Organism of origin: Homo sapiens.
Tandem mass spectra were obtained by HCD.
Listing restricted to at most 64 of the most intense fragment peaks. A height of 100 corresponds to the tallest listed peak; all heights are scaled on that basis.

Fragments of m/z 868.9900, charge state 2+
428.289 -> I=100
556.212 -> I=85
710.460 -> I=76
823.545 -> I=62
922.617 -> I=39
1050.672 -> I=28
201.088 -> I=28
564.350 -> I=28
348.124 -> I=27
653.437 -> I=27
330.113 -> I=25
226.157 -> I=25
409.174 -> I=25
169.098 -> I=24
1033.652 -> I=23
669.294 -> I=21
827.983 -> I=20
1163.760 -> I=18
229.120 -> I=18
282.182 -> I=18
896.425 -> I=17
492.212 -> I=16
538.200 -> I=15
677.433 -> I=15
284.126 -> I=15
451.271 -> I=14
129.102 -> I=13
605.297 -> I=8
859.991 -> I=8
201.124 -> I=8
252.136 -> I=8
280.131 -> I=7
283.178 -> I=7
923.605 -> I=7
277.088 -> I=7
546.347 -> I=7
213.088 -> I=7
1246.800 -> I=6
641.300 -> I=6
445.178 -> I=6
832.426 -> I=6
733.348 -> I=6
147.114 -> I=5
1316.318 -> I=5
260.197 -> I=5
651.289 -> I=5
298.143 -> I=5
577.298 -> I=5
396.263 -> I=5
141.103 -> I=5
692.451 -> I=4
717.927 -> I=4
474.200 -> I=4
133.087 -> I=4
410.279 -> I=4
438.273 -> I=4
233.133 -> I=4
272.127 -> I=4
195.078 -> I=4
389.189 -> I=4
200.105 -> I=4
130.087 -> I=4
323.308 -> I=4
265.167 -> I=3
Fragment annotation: 147.114 (y1) | 260.197 (y2) | 428.289 (y4) | 653.437 (y6) | 710.460 (y7) | 823.545 (y8) | 922.617 (y9) | 1050.672 (y10) | 1163.760 (y11) | 298.143 (b3) | 129.102 (y1-H2O) | 130.087 (y1-NH3) | 410.279 (y4-H2O) | 1033.652 (y10-NH3) | 1246.800 (y12-CH4SO) | 280.131 (b3-H2O) | 409.174 (b4-H2O) | 556.212 (b5-H2O) | 669.294 (b6-H2O) | 896.425 (b8-H2O) | 859.991 (p-H2O^2) | 141.103 (int PA-CO) | 169.098 (int PA) | 201.088 (int AE) | 226.157 (int PK) | 277.088 (int EM(+15.99)) | 282.182 (int PAL) | 283.178 (int GPK) | 330.113 (int AEM(+15.99)-H2O) | 348.124 (int AEM(+15.99)) | 389.189 (int M(+15.99)IQ) | 396.263 (int LGPK) | 445.178 (int PAEM(+15.99))
First choice: EPAEM(+15.99)IQVLGPKPALK [0.99]
Modified residues: oxidation on M5 | Molecular formula: C78H133N19O23S | Calculated mass: 1735.9542 Da | Mass error: +6.4 ppm | Matched intensity: 75% | Backbone bonds with an ion: 10 of 15 | Protein: Macrophage-capping protein (CAPG, P40121) | Taxon: Homo sapiens | Neutral mass: 1735.965 Da | Residues the ladder does not order: E1-A3, E4-M5, P11-K12, P13-A14